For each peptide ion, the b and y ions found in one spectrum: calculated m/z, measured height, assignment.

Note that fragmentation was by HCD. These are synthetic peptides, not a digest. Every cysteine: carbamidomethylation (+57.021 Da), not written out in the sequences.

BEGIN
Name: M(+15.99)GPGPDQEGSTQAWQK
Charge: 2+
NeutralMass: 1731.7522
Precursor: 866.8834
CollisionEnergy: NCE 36
147.113: I = 41 "y1"
205.064: I = 37 "b2"
275.171: I = 70 "y2"
302.117: I = 22 "b3"
359.138: I = 32 "b4"
461.251: I = 95 "y3"
532.288: I = 66 "y4"
571.218: I = 12 "b6"
660.346: I = 24 "y5"
687.818: I = 25 "y12^2"
699.277: I = 4 "b7"
716.329: I = 12 "y13^2"
761.394: I = 33 "y6"
764.855: I = 75 "y14^2"
793.366: I = 5 "y15^2"
828.319: I = 6 "b8"
848.426: I = 19 "y7"
905.448: I = 100 "y8"
972.373: I = 4 "b10"
1034.490: I = 55 "y9"
1162.549: I = 29 "y10"
1272.516: I = 5 "b13"
1277.576: I = 21 "y11"
1374.628: I = 26 "y12"
1431.650: I = 15 "y13"
END

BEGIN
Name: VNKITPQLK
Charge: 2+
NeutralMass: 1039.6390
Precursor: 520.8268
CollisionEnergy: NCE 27
147.113: I = 15 "y1"
214.119: I = 29 "b2"
260.197: I = 10 "y2"
342.214: I = 20 "b3"
388.255: I = 3 "y3"
391.232: I = 3 "b7^2"
414.271: I = 72 "y7^2"
447.774: I = 2 "b8^2"
455.298: I = 32 "b4"
471.293: I = 88 "y8^2"
485.308: I = 48 "y4"
556.345: I = 14 "b5"
586.356: I = 87 "y5"
699.440: I = 100 "y6"
781.457: I = 6 "b7"
827.535: I = 50 "y7"
894.541: I = 7 "b8"
941.578: I = 7 "y8"
END

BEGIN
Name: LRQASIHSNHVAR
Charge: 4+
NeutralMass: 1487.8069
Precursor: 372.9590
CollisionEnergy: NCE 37
175.119: I = 80 "y1"
199.629: I = 7 "b3^2"
241.645: I = 27 "y4^2"
246.156: I = 100 "y2"
270.192: I = 47 "b2"
274.144: I = 3 "y7^3"
278.664: I = 7 "b5^2"
298.667: I = 3 "y5^2"
342.183: I = 7 "y6^2"
345.224: I = 63 "y3"
398.251: I = 37 "b3"
403.735: I = 7 "b7^2"
410.712: I = 17 "y7^2"
447.251: I = 10 "b8^2"
469.288: I = 27 "b4"
482.283: I = 20 "y4"
556.320: I = 60 "b5"
596.326: I = 23 "y5"
669.404: I = 43 "b6"
683.358: I = 70 "y6"
820.417: I = 7 "y7"
END

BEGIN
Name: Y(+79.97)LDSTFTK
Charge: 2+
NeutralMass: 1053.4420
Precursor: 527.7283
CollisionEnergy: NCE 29
147.113: I = 7 "y1"
248.160: I = 11 "y2"
357.121: I = 15 "b2"
395.229: I = 8 "y3"
472.148: I = 2 "b3"
496.277: I = 6 "y4"
583.309: I = 24 "y5"
698.336: I = 100 "y6"
811.420: I = 13 "y7"
END

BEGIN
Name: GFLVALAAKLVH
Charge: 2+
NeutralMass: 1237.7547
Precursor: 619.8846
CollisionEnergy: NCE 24
156.077: I = 100 "y1"
205.097: I = 18 "b2"
255.145: I = 13 "y2"
318.181: I = 85 "b3"
368.229: I = 13 "y3"
376.245: I = 2 "y7^2"
411.763: I = 11 "y8^2"
417.250: I = 29 "b4"
436.274: I = 1 "b9^2"
461.298: I = 39 "y9^2"
488.287: I = 30 "b5"
496.324: I = 14 "y4"
517.840: I = 39 "y10^2"
567.361: I = 31 "y5"
591.374: I = 4 "y11^2"
601.371: I = 21 "b6"
638.398: I = 58 "y6"
672.408: I = 14 "b7"
743.445: I = 10 "b8"
751.482: I = 45 "y7"
822.520: I = 74 "y8"
871.540: I = 3 "b9"
921.588: I = 24 "y9"
984.624: I = 13 "b10"
1034.672: I = 4 "y10"
1083.693: I = 50 "b11"
END

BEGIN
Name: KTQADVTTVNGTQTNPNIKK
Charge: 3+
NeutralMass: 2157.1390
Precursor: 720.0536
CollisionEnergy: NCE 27
147.113: I = 33 "y1"
275.208: I = 50 "y2"
471.772: I = 17 "y8^2"
522.296: I = 17 "y9^2"
544.273: I = 17 "b5"
550.807: I = 50 "y10^2"
558.288: I = 50 "b11^2"
599.388: I = 100 "y5"
607.828: I = 67 "y11^2"
608.812: I = 17 "b12^2"
643.341: I = 33 "b6"
657.362: I = 17 "y12^2"
713.430: I = 50 "y6"
723.365: I = 17 "b14^2"
744.389: I = 33 "b7"
758.410: I = 17 "y14^2"
814.478: I = 83 "y7"
845.436: I = 83 "b8"
900.976: I = 33 "y17^2"
942.537: I = 50 "y8"
944.505: I = 67 "b9"
965.005: I = 33 "y18^2"
1015.529: I = 67 "y19^2"
1043.584: I = 17 "y9"
1100.606: I = 33 "y10"
1214.649: I = 50 "y11"
END

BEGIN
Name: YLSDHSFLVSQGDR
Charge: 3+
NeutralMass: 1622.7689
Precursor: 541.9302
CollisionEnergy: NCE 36
175.119: I = 35 "y1"
277.155: I = 5 "b2"
281.633: I = 1 "y5^2"
290.146: I = 1 "y2"
308.640: I = 1 "b5^2"
347.167: I = 23 "y3"
475.226: I = 18 "y4"
562.258: I = 100 "y5"
573.289: I = 7 "y10^2"
616.273: I = 5 "b5"
661.326: I = 38 "y6"
674.318: I = 4 "y12^2"
703.305: I = 8 "b6"
730.860: I = 4 "y13^2"
774.410: I = 18 "y7"
850.373: I = 19 "b7"
921.479: I = 18 "y8"
963.457: I = 14 "b8"
1008.511: I = 22 "y9"
END

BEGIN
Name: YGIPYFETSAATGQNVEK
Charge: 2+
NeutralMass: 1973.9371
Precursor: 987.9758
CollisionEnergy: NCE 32
147.113: I = 25 "y1"
221.092: I = 36 "b2"
276.155: I = 22 "y2"
334.176: I = 13 "b3"
375.224: I = 15 "y3"
431.229: I = 8 "b4"
489.267: I = 29 "y4"
617.325: I = 13 "y5"
674.347: I = 59 "y6"
691.333: I = 7 "y13^2"
741.361: I = 7 "b6"
775.394: I = 75 "y7"
821.391: I = 63 "y15^2"
846.432: I = 85 "y8"
917.469: I = 64 "y9"
971.451: I = 6 "b8"
1004.501: I = 95 "y10"
1105.548: I = 90 "y11"
1234.591: I = 90 "y12"
1381.659: I = 100 "y13"
1544.723: I = 30 "y14"
1641.776: I = 53 "y15"
END